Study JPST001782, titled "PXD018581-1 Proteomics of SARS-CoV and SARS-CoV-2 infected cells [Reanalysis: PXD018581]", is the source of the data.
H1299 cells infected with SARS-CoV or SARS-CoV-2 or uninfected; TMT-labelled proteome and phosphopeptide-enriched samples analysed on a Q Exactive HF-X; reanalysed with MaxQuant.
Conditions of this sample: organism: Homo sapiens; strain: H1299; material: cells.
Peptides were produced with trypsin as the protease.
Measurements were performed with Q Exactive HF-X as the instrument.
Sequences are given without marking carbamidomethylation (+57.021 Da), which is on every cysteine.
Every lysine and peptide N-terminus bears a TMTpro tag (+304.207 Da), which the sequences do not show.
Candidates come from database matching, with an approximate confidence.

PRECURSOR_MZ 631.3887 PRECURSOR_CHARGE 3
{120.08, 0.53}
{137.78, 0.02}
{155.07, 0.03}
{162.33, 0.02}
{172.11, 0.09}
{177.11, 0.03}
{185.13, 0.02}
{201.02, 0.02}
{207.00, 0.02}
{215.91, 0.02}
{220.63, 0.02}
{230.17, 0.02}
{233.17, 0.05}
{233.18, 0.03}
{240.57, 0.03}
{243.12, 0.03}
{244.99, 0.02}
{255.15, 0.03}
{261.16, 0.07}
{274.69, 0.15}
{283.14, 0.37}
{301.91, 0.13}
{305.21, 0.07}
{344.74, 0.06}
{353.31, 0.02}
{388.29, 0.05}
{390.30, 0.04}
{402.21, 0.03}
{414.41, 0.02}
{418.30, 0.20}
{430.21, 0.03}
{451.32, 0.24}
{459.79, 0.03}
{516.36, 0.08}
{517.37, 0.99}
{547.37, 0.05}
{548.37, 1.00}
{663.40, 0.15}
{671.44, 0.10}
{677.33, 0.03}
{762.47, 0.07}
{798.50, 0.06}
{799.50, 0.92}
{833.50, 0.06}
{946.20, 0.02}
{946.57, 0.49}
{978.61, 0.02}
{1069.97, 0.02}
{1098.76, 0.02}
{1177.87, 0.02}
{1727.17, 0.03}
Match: IVPGQFLAVDPK 0.99
PTMs: only the fixed ones
Molecular formula: C77[13C]14H148N16[15N]4O22
Monoisotopic mass: 1891.1428 Da
Explained intensity: 83%
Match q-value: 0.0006
Observed mass: 1891.144 Da
Order not fixed by the main ion series: P3-G4
Fragment ions: 120.08: immonium F, 185.13: int LA, 233.17: int FL-28, 261.16: int FL, 274.69: y2^2, 283.14: int PGQ, 305.21: intact tag, 390.30: a1, 418.30: b1, 430.21: int PGQF, 451.32: y1, 517.37: b2, 548.37: y2, 663.40: y3, 671.44: b4, 762.47: y4, 799.50: b5, 833.50: y5, 946.57: b6